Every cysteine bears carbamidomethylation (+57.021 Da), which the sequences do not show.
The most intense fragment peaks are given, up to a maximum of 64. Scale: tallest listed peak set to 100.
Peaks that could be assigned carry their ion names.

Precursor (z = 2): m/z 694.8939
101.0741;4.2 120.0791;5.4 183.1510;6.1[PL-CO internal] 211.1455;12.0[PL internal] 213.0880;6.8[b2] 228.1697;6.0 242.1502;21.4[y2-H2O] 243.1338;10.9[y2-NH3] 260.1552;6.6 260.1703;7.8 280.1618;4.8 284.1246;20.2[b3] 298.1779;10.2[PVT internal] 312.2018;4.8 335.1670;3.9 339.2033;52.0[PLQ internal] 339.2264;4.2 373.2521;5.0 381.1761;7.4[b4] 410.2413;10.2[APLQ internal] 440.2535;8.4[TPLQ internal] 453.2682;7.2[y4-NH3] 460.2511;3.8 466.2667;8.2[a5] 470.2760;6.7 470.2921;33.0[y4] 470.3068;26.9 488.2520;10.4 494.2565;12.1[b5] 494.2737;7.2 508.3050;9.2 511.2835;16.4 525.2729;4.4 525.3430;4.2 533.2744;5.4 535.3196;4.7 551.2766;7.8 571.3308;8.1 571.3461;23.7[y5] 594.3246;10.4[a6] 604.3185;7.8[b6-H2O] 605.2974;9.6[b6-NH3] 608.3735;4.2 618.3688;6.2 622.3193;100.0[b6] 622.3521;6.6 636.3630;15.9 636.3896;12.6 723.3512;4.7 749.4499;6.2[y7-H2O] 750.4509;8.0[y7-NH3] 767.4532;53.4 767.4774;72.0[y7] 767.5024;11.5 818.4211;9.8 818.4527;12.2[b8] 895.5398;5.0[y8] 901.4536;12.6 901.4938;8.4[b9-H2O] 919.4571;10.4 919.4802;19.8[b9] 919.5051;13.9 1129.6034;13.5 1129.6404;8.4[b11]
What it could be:
* PDAPLQPVTPLQL, probability 0.99
Mods: none; Molecular formula: C64H105N15O19; Intensity explained: 60%; Backbone bonds with an ion: 8 of 12; Precursor neutral mass: 1387.773 Da

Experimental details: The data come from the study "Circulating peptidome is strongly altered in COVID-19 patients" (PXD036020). Source species: Homo sapiens. Experimental condition: material: citrate plasma; extract: peptides (anion exchange enrichment, C18 SPE); clinical group: mild COVID-19. The peptides were measured without protease digestion. MS instrument: Q Exactive Plus.